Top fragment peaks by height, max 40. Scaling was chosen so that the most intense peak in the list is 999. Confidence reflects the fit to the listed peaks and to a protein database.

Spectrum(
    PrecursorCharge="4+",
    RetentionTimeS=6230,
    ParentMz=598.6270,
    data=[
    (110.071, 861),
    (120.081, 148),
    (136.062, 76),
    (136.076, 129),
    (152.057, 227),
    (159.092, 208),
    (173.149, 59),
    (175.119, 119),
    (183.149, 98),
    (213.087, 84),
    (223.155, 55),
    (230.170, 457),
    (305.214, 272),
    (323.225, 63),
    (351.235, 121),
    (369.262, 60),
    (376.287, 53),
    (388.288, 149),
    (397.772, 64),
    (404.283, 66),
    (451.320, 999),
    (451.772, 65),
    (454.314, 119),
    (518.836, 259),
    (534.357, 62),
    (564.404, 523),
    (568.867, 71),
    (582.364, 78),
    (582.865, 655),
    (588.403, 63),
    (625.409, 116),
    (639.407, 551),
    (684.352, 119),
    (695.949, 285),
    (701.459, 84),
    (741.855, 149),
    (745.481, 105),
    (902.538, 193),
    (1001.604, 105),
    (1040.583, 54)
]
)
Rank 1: (tmtpro)-K(tmtpro)GLEQLLVGGSHLK(tmtpro)
Match confidence: 0.99
Molecular formula: C90[13C]21H190N22[15N]6O28
Mass error: -1.8 ppm
Matched intensity: 66%
Bonds covered: 11 of 13
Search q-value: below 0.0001
Residues the ladder does not order: G9-S11
Fragment annotation: 451.320 is y1 | 110.071 is immonium H | 582.865 is b5^2 | 639.407 is b6^2 | 564.404 is y2 | 695.949 is b7^2 | 305.214 is cleaved tag | 518.836 is b4^2 | 902.538 is y6 | 351.235 is y3^2 | 454.314 is b3^2 | 745.481 is b8^2 | 1001.604 is y7 | 701.459 is y3 | 451.772 is y6^2 | 397.772 is b2^2 | 369.262 is b1^2

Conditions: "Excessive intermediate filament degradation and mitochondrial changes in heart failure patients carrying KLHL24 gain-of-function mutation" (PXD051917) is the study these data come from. Taxon: Homo sapiens. The study asks how a gain-of-function mutation in the ubiquitin ligase adaptor KLHL24 causes heart failure. It compares patient-derived induced pluripotent stem cell cardiomyocytes carrying the mutation with gene-repaired isogenic controls by TMT proteomics, and patient left ventricle tissue with control tissue by label-free proteomics. Protease: trypsin. Instrument used: Orbitrap Exploris 480. Fragmentation used: HCD.